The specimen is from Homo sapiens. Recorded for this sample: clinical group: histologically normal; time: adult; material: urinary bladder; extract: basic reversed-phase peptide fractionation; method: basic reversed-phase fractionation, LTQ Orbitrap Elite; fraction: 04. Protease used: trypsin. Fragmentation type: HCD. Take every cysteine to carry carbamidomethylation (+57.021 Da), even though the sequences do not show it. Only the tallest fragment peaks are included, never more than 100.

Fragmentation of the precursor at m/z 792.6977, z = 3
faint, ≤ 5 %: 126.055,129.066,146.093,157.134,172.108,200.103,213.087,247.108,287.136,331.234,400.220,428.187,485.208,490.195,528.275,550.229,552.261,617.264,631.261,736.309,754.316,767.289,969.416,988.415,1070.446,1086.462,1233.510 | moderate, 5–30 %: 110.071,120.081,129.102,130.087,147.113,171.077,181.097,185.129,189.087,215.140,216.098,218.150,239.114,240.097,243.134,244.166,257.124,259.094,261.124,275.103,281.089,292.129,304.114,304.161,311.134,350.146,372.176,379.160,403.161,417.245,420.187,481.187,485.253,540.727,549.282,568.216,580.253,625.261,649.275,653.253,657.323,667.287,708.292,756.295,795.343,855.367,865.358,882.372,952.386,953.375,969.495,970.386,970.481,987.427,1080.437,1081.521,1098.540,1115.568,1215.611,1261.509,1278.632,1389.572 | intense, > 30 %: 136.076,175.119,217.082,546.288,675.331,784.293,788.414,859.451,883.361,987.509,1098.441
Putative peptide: SESPDHMVSQYQQALEEIER [99%]
Molecular formula: C99H154N28O38S
Explained intensity: 78%
Bonds covered: 16 of 19
Source protein: MORC family CW-type zinc finger protein 3 (MORC3, Q14149)
Species: Homo sapiens
Observed mass: 2375.071 Da
Stretches of unproven order: S1-E2, P4-H6
Peak annotations: y1 at 175.119, y2 at 304.161, y3 at 417.245, y4 at 546.288, y5 at 675.331, y6 at 788.414, y7 at 859.451, y8 at 987.509, y9 at 1115.568, y10 at 1278.632, b2 at 217.082, b3 at 304.114, b6 at 653.253, b7 at 784.293, b8 at 883.361, b9 at 970.386, b11 at 1261.509, b11^2 at 631.261, b12 at 1389.572, y2-NH3 at 287.136, y3-NH3 at 400.220, y4-H2O at 528.275, y5-H2O at 657.323, y8-H2O at 969.495, y8-NH3 at 970.481, y8-H2O^2 at 485.253, y9-NH3 at 1098.540, y9-H2O^2 at 549.282, b8-H2O at 865.358, b9-H2O at 952.386, b10-H2O at 1080.437, b10-H2O^2 at 540.727, a2 at 189.087, a6 at 625.261, a7 at 756.295, a8 at 855.367, int. AL-CO at 157.134, int. QA-CO at 172.108, int. AL at 185.129, int. QA at 200.103, int. PD at 213.087, int. LE-CO at 215.140, int. SQ at 216.098, int. LE at 243.134, int. QQ at 257.124, int. EE at 259.094, int. QY at 292.129, int. PDH at 350.146, int. LEE at 372.176, int. SQY at 379.160, int. QYQ at 420.187, int. PDHM at 481.187, int. PDHMV at 580.253, int. PDHMVS at 667.287, imm H at 110.071, imm Y at 136.076